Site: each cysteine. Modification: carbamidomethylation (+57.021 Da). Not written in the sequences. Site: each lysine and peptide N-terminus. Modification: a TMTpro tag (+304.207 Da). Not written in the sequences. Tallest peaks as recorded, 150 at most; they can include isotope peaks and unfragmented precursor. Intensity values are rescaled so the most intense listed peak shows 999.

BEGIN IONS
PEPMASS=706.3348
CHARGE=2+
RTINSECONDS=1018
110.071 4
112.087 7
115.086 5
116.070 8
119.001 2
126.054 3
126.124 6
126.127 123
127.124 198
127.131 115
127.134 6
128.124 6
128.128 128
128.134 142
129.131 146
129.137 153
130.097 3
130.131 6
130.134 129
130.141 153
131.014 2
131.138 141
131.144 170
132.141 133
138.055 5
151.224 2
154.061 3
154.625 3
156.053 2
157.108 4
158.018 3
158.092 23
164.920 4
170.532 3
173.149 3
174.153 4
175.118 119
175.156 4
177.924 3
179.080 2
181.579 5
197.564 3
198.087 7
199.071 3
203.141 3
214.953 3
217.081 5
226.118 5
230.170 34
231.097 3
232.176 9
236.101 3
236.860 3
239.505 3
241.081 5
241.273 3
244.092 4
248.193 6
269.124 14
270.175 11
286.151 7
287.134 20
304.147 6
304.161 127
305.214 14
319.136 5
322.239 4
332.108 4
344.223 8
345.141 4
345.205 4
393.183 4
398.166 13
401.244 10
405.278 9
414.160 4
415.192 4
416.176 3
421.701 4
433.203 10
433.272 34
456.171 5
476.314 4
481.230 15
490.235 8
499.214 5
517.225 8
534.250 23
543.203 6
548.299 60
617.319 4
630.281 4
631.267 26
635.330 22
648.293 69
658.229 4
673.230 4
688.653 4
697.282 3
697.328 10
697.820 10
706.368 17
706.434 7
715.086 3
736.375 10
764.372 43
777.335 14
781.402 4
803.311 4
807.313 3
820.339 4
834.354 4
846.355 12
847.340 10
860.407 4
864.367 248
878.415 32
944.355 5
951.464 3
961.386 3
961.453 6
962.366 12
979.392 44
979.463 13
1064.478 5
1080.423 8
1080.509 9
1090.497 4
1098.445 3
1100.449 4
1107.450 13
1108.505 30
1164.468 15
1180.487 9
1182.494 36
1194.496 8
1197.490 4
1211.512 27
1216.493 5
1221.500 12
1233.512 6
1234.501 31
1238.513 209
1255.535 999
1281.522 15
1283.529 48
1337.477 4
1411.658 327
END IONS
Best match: QDSENTEER
Match confidence: 0.99
Alternative assignments: nothing close
Mods: only the fixed ones | Chemical formula: C49[13C]7H91N15[15N]2O25 | Bonds covered: 8 of 8 | Protein: Cytoplasmic dynein 2 heavy chain 1 (Dync2h1, Q45VK7) | Protein positions: 3534-3542 | Measured neutral mass: 1410.655 Da | Order not fixed by the main ion series: none
Peak labels:
- imm(R-NH3), 112.087
- tag reporter, 126.124
- tag reporter, 126.127
- tag reporter, 127.124
- tag reporter, 127.131
- tag reporter, 127.134
- tag reporter, 128.124
- tag reporter, 128.128
- tag reporter, 128.134
- tag reporter, 129.131
- tag reporter, 129.137
- tag reporter, 130.131
- tag reporter, 130.134
- tag reporter, 130.141
- tag reporter, 131.138
- tag reporter, 131.144
- tag reporter, 132.141
- y1-H2O, 157.108
- y1-NH3, 158.092
- y1, 175.118
- y2-H2O, 286.151
- y2-NH3, 287.134
- y2, 304.161
- cleaved tag, 305.214
- internal-DSE, 332.108
- internal-ENT, 345.141
- a1, 405.278
- y3-H2O, 415.192
- y3-NH3, 416.176
- y3, 433.203
- b1, 433.272
- y4-NH3, 517.225
- y4, 534.250
- b2, 548.299
- b3-H2O, 617.319
- y5-H2O, 630.281
- y5-NH3, 631.267
- b3, 635.330
- y5, 648.293
- p-H2O 2+, 697.328
- p-NH3 2+, 697.820
- a4, 736.375
- b4, 764.372
- y6, 777.335
- y7-H2O, 846.355
- y7-NH3, 847.340
- b5-H2O, 860.407
- y7, 864.367
- b5, 878.415
- a6, 951.464
- y8-H2O, 961.386
- b6-H2O, 961.453
- y8-NH3, 962.366
- y8, 979.392
- b6, 979.463
- a7, 1080.509
- b7-H2O, 1090.497
- b7, 1108.505
- p, 1411.658

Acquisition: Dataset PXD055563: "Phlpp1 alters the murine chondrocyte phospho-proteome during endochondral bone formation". Sample: Mus musculus. Sample conditions: material: chondrocytes; extract: total protein (unenriched); fraction: 11. The digesting enzyme was trypsin. Mass spectrometer used: Orbitrap Fusion Lumos.